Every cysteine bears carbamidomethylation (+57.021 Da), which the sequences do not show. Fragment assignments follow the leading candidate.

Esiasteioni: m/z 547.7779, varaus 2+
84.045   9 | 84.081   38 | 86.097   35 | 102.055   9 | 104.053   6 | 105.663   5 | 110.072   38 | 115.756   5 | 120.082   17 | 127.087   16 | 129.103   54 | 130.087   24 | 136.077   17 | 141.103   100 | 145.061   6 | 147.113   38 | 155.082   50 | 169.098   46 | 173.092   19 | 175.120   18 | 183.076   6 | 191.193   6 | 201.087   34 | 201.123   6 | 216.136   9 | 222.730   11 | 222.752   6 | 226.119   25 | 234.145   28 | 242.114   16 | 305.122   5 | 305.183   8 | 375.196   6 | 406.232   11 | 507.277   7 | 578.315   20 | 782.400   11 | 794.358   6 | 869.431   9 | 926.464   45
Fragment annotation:
141.10: a2
129.10: y1-H2O
155.08: int(PG)
169.10: b2
926.46: y10
84.08: imm(K-NH3)
147.11: y1
234.15: y2
226.12: b3
130.09: y1-NH3
578.32: y6
173.09: int(AT)
120.08: imm(F)
127.09: int(PG-CO)
242.11: int(PGS)
782.40: y8
406.23: y4
216.14: y2-H2O
869.43: y9
305.18: y3
507.28: y5
145.06: int(GS)
Best match: APGSGFATTASK (prob. 99%)
Modified residues: none; Molecular formula: C47H75N13O17; Calculated mass: 1093.5404 Da; Precursor error: +0.8 ppm; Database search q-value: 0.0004; Source protein: RNA polymerase II degradation factor 1 (SMACR_00817, A0A8S9A1L1); Position in protein: 398-409; Observed mass: 1093.541 Da

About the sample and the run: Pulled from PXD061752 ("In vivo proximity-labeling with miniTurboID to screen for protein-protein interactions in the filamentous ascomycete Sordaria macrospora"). Organism(s): Sordaria macrospora. Sample details: material: mycelium, biotin affinity-enriched proteins; medium: Biomalt maize medium. The protease used was trypsin. Measured on Q Exactive HF. Where isotope peaks gave a fragment's charge, it was converted to its singly charged m/z.